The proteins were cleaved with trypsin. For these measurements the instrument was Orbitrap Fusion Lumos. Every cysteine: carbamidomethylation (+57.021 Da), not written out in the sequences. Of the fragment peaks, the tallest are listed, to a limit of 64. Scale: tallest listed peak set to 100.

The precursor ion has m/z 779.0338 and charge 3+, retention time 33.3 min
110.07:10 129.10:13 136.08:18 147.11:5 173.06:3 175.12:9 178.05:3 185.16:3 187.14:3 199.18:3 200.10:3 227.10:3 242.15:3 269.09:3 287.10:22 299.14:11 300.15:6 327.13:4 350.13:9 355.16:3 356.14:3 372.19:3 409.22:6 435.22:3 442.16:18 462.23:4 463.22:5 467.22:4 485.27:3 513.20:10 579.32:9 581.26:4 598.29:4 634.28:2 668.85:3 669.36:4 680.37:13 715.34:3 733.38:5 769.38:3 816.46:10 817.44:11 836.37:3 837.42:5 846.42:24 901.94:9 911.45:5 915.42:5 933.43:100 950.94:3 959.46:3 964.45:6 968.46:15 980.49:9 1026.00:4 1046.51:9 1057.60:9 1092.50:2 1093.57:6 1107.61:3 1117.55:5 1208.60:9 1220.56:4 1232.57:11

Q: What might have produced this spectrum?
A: DGNIDEPEEKDLYHTGIYAR (prob. 99%)

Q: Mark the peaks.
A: 110.07: imm. H | 136.08: imm. Y | 173.06: b2 | 175.12: y1 | 269.09: b3-H2O | 287.10: b3 | 356.14: internal EPE | 409.22: y3 | 435.22: internal TGIY | 579.32: y5 | 668.85: y11(2+) | 669.36: y11(2+) isotope | 680.37: y6 | 733.38: y12(2+) | 817.44: y7 | 837.42: y14-H2O(2+) | 846.42: y14(2+) | 901.94: y15-H2O(2+) | 959.46: y16-H2O(2+) | 968.46: y16(2+) | 980.49: y8 | 1093.57: y9 | 1208.60: y10
Probable co-eluting peptide: YYDALPTTGDETGR, charge 2, m/z 779.85; its peaks: 327.13: b2 | 442.16: b3 | 462.23: y4 | 513.20: b4 | 634.28: y6 | 836.37: y8 | 933.43: y9 | 1046.51: y10 | 1117.55: y11 | 1232.57: y12